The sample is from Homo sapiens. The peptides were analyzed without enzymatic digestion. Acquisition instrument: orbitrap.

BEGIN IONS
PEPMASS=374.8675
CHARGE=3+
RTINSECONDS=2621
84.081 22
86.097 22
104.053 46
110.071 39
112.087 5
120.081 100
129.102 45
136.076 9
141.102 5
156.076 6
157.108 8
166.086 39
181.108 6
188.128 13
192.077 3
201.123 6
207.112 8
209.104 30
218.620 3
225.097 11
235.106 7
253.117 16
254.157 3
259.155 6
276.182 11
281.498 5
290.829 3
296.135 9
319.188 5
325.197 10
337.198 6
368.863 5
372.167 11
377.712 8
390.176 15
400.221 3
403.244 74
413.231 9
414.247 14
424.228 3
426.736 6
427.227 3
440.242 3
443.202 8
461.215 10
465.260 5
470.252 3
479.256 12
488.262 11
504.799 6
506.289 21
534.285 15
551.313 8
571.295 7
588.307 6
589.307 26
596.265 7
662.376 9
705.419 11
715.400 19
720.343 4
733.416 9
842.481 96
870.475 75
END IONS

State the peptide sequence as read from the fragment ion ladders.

The precursor appears at m/z 374.8675 with charge 3+; its neutral mass is 1121.581 Da.

y series, read from the C-terminus, beginning at water plus a proton (19.018):
y1 166.086: +147.068 = F
y2 253.117: +87.031 = S
y3 390.176: +137.059 = H
y4 461.215: +71.039 = A
y5 589.307: +128.092 = K
y6 720.343: +131.036 = M
From: last y ion; to: whole peptide (MH+); difference: 402.24 = a gap, left open

b series, read from the N-terminus, starting from a proton (1.007):
b 403.244: +402.237 = a gap, left open
b 534.285: +131.041 = M
b 662.376: +128.091 = K
b 733.416: +71.040 = A
b 870.475: +137.059 = H
From the last b ion to the whole peptide (MH+, less water): 234.10 = tentatively A + Y, or F + S, or H + P, order unknown

What the steps support is [402.237 Da]MKAHSF; they leave the rest open.

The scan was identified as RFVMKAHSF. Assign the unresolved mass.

402.237 Da is RFV, whose residues add up to 402.238.
Peptide mass: 1121.580 Da (calculated).

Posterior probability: 99%
Interpreted peaks: imm. F (120.081), a7 (842.481), b7 (870.475), b3 (403.244), imm. M (104.053), y1 (166.086), imm. H (110.071), internal-AH (209.104), y5 (589.307), imm. K-NH3 (84.081), a4 (506.289), b6-H2O (715.400), y2 (253.117), b4 (534.285), y3 (390.176), b8^2+ (479.256), internal-HS (225.097), y3-H2O (372.167), a2 (276.182), a6 (705.419), y4 (461.215), b6 (733.416), b5 (662.376), internal-AHS (296.135), y4-H2O (443.202), y5-H2O (571.295), y2-H2O (235.106), internal-AH-CO (181.108), b7-H2O^2+ (426.736), internal-KAH (337.198), precursor-H2O^3+ (368.863), imm. R-NH3 (112.087), y6 (720.343), b8-H2O^2+ (470.252), internal-KAHS (424.228), b7-NH3^2+ (427.227)